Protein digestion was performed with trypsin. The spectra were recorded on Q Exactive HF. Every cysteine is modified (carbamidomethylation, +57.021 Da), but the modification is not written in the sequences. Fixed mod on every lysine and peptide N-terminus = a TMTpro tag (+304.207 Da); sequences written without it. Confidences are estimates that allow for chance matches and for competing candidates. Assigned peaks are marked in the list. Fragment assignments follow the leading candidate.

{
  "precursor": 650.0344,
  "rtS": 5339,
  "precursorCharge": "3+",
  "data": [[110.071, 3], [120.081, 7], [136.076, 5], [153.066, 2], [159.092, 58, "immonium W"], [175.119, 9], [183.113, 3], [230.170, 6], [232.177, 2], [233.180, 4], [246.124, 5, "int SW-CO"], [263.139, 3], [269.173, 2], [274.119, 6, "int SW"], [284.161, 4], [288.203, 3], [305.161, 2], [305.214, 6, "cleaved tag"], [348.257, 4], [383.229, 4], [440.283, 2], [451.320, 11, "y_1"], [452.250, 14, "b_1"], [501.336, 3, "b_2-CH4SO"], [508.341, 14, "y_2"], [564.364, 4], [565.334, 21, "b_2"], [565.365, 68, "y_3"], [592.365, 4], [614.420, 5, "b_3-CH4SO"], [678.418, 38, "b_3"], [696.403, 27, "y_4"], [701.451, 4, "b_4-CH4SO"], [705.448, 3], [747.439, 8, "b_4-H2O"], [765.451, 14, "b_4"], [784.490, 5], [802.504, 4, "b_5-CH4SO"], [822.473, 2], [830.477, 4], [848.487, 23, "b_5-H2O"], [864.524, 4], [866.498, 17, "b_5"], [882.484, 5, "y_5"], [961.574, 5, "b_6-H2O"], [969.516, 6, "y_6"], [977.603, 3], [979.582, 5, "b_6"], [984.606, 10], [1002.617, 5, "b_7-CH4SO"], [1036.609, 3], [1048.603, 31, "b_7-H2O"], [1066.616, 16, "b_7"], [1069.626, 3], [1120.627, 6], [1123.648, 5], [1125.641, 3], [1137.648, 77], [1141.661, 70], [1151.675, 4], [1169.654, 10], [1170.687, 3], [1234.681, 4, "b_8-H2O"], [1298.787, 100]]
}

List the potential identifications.
M[Oxidation]ILSTISWMGGK
Est. probability: 99%

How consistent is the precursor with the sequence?
The theoretical value, m/z 650.0346, yields a relative error of -0.3 ppm.

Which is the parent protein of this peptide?
Cell cycle control protein 50A (Tmem30a, Q6AY41), residues 277 to 288.

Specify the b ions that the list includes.
b1, b2, b3, b4, b5, b6 and b7.